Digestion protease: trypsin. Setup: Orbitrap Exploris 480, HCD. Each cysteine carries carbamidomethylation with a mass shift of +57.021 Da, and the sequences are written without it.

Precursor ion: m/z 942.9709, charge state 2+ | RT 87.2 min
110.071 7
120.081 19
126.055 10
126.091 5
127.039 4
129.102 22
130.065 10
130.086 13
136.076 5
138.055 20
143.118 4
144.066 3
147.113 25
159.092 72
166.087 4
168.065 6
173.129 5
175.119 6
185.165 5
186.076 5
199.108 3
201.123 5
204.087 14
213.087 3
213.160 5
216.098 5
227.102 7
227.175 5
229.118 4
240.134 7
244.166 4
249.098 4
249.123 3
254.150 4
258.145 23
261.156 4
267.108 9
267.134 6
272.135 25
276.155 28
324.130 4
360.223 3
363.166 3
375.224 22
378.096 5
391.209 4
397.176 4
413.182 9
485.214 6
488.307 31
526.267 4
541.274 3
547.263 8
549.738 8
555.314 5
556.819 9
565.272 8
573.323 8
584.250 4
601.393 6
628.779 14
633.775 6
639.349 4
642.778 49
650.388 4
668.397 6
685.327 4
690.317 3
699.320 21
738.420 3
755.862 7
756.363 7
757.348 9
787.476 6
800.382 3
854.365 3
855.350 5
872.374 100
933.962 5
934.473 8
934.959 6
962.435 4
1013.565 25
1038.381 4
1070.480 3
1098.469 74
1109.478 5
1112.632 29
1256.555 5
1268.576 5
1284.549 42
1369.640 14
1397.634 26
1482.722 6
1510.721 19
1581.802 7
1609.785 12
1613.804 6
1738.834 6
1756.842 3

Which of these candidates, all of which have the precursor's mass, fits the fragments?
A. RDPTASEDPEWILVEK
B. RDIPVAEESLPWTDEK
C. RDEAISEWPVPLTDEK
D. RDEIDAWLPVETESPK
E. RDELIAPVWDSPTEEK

A (RDPTASEDPEWILVEK). Matched b and y ions: 23 for A, 6 for B, 6 for C, 6 for D and 7 for E.

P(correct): 99%
Peak identities: 129.102 = y1-H2O+, 130.086 = y1-NH3+, 147.113 = y1+, 159.092 = imm. W, 185.165 = internal LV-CO, 199.108 = internal PT, 201.123 = internal VE-CO, 213.087 = internal DP, 213.160 = internal LV, 227.102 = internal PE, 227.175 = internal IL, 229.118 = internal VE, 258.145 = y2-H2O+, 272.135 = b2+, 276.155 = y2+, 375.224 = y3+, 413.182 = internal PEW, 485.214 = b9++, 488.307 = y4+, 526.267 = internal PEWI, 541.274 = b5+, 549.738 = b10++, 601.393 = y5+, 633.775 = b11-H2O++, 639.349 = internal PEWIL, 642.778 = b11++, 690.317 = b12-H2O++, 699.320 = b12++, 738.420 = internal PEWILV, 755.862 = b13++, 756.363 = b13++ isotope, 757.348 = b7+, 787.476 = y6+, 854.365 = b8-H2O+, 855.350 = b8-NH3+, 872.374 = b8+, 933.962 = precursor-H2O++, 1013.565 = y8+, 1070.480 = a10+, 1098.469 = b10+, 1256.555 = a11+, 1284.549 = b11+, 1369.640 = a12+, 1397.634 = b12+, 1482.722 = a13+, 1510.721 = b13+, 1609.785 = b14+, 1613.804 = y14+, 1738.834 = b15+